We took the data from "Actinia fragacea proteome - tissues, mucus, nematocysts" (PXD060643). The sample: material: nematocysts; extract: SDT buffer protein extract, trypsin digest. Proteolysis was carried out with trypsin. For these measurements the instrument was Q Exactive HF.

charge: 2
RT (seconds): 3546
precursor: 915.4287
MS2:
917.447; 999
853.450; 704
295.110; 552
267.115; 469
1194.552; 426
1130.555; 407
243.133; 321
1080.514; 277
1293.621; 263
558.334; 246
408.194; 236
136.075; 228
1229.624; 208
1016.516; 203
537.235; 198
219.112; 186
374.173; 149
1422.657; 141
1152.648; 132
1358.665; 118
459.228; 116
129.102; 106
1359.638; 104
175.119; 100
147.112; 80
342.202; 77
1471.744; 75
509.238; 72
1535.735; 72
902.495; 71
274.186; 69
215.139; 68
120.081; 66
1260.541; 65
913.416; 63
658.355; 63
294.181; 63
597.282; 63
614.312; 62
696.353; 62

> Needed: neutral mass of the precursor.
1828.843 Da, i.e. (m/z − 1.00728) × 2.

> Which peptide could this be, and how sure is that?
YMLEVNYPM[Oxidation]DNGIVR (near certain, 99%)

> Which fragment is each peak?
y8 = 917.447, y8-CH4SO = 853.450, b2 = 295.110, a2 = 267.115, y10 = 1194.552, y10-CH4SO = 1130.555, int(LE) = 243.133, y9 = 1080.514, y11 = 1293.621, y5 = 558.334, b3 = 408.194, Imm-Y = 136.075, y11-CH4SO = 1229.624, y9-CH4SO = 1016.516, b4 = 537.235, int(MLE) = 374.173, y12 = 1422.657, y12-CH4SO = 1358.665, y8^2 = 459.228, y1 = 175.119, int(LEV) = 342.202, y13-CH4SO = 1471.744, a4 = 509.238, y13 = 1535.735, y2 = 274.186, int(LE-CO) = 215.139, b7 = 913.416